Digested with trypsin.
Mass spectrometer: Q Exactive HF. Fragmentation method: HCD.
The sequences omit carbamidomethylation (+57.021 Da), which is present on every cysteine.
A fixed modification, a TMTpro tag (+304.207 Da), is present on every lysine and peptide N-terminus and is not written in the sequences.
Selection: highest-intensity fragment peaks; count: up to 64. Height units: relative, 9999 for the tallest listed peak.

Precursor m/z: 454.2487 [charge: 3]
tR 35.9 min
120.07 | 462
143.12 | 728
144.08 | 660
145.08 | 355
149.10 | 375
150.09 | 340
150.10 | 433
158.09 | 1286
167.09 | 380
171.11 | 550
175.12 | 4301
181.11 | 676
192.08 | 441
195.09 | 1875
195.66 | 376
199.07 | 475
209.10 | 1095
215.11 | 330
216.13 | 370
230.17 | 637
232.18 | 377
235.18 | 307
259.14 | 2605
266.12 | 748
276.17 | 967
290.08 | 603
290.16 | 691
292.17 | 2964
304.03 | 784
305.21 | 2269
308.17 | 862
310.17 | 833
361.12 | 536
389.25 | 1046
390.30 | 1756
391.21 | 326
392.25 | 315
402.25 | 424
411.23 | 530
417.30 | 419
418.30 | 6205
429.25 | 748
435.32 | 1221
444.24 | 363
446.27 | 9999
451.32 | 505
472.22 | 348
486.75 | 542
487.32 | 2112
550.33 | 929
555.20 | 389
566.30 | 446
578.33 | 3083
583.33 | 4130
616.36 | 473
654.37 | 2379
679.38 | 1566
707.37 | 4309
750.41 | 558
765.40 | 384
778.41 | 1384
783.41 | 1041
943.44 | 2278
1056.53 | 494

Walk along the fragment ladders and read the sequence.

Since the precursor at m/z 454.2487 has charge 3+, its neutral mass is 1359.724 Da.

The y-ion series, read from the C-terminus, with a start of 19.018 (water plus a proton):
y1 175.12: +156.10 = R
y2 276.17: +101.05 = T
y3 389.25: +113.08 = L/I
y4 446.27: +57.02 = G
y5 583.33: +137.06 = H
y6 654.37: +71.04 = A
y7 783.41: +129.04 = E
y8 943.44: +160.03 = C(+57.02)
What is left from the last y ion to MH+: 417.29 = L/I with the terminal +304.21

b series, read from the N-terminus, starting from a proton (1.007):
b1 418.30: +417.29 = L/I with the terminal +304.21
b2 578.33: +160.03 = C(+57.02)
b3 707.37: +129.04 = E
b4 778.41: +71.04 = A

LCEAHGITR is the matched peptide, and its calculated mass is 1359.725 Da. Caveat: nothing in these steps tells L from I.

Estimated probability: 0.99
Explained peaks:
mz,ion
175.12,y1 +R
276.17,y2 +T
389.25,y3 +I
446.27,y4 +G
583.33,y5 +H
292.17,y5 2+
654.37,y6 +A
783.41,y7 +E
943.44,y8 +C
472.22,y8 2+
418.30,b1 +L
578.33,b2 +C
707.37,b3 +E
778.41,b4 +A
486.75,b6 2+ +HG
158.09,y1-NH3
259.14,y2-NH3
429.25,y4-NH3
566.30,y5-NH3
765.40,y7-H2O
390.30,a1
550.33,a2
679.38,a3
750.41,a4
143.12,internal-GI-CO
167.09,internal-HG-CO
171.11,internal-GI
181.11,internal-AH-CO
195.09,internal-HG
209.10,internal-AH
266.12,internal-AHG
290.08,internal-CE
308.17,internal-HGI
361.12,internal-CEA
305.21,tag ion